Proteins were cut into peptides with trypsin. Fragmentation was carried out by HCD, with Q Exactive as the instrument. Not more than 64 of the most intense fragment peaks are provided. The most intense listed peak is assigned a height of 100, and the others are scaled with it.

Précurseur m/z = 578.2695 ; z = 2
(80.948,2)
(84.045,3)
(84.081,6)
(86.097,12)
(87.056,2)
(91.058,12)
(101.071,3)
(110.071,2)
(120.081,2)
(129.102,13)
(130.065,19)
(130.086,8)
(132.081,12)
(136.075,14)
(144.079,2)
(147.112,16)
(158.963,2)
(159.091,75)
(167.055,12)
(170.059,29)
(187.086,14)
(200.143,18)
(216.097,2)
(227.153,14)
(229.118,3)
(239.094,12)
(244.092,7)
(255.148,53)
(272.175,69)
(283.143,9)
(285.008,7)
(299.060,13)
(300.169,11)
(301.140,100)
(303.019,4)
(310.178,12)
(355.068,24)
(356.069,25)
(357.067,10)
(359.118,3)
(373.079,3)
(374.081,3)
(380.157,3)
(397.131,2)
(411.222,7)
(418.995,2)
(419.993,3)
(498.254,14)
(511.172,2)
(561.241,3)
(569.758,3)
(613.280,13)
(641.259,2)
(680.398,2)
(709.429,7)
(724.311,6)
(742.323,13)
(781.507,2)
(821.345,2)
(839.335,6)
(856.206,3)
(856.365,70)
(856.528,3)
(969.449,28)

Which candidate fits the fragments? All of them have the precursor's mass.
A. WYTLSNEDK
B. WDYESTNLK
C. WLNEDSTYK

C, WLNEDSTYK. Matched fragment ions of the b and y series: 2 for A, 2 for B and 9 for C.

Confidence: 99%
Fragment ions:
  159.091 immonium W
  856.365 y7
  272.175 a2
  969.449 y8
  147.112 y1
  498.254 y4
  136.075 immonium Y
  613.280 y5
  742.323 y6
  129.102 y1-H2O
  310.178 y2
  86.097 immonium L/I
  300.169 b2
  130.086 y1-NH3
  411.222 y3
  244.092 int. NE
  724.311 y6-H2O
  839.335 y7-NH3
  84.081 immonium K-NH3
  359.118 int. NED
  84.045 immonium E-H2O
  569.758 p-NH3²⁺
  641.259 b5-NH3
  87.056 immonium N
  216.097 int. NE-CO